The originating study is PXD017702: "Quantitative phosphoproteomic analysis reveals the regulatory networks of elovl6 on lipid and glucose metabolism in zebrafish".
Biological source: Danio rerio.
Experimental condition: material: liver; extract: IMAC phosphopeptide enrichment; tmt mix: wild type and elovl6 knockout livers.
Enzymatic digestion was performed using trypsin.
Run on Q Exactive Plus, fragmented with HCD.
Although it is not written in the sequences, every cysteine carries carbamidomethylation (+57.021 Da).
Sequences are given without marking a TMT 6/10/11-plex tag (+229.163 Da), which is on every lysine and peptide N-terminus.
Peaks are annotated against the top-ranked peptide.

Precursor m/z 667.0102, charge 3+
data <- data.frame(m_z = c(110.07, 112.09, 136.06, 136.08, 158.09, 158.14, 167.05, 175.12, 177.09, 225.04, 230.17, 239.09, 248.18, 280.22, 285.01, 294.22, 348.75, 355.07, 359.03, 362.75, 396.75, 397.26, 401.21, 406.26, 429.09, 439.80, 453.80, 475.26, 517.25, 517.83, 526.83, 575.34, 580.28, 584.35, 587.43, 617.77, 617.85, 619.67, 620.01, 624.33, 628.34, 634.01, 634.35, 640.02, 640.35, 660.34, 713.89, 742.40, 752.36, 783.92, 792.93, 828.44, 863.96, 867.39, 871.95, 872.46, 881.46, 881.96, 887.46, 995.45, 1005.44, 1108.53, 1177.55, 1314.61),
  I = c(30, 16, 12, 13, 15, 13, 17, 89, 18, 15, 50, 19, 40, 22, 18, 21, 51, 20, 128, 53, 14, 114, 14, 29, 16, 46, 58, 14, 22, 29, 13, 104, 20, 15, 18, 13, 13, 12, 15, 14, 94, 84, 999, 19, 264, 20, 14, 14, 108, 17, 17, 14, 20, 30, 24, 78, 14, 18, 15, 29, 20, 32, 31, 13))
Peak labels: 110.07 H immonium | 112.09 R-NH3 immonium | 136.08 Y immonium | 158.09 y1-NH3 | 175.12 y1 | 230.17 intact tag | 294.22 b1 2+ | 362.75 b2 2+ | 397.26 b3-H3PO4 2+ | 401.21 y4-NH3 | 453.80 b4-H3PO4 2+ | 475.26 y5 | 517.83 b5-H3PO4 2+ | 575.34 b6-H3PO4 2+ | 587.43 b1 | 624.33 b6 2+ | 634.35 prec-H3PO4 3+ | 713.89 b9-H3PO4 2+ | 742.40 b10-H3PO4 2+ | 752.36 y8 | 792.93 b11-H3PO4 2+ | 828.44 b12-H3PO4 2+ | 863.96 b13-H3PO4 2+ | 867.39 y9 | 995.45 y10 | 1108.53 y11 | 1177.55 y12-H3PO4 | 1314.61 y13-H3PO4
Interpretation: KHS[+79.9663]IQDGGYGTAAR
P(correct): 99%
Also possible: none
Mods: phosphorylation on S3 | Formula: C77[13C]8H138N23[15N]2O28P | Calculated mass: 1998.0090 Da | Explained intensity: 61% | Cleavages seen: 8 of 13 | Protein match: Zinc finger and BTB domain-containing 16b (zbtb16b, E7FGS1) | Location: 161-174 | Precursor neutral mass: 1998.009 Da | Stretches of unproven order: G7-Y9, G10-A13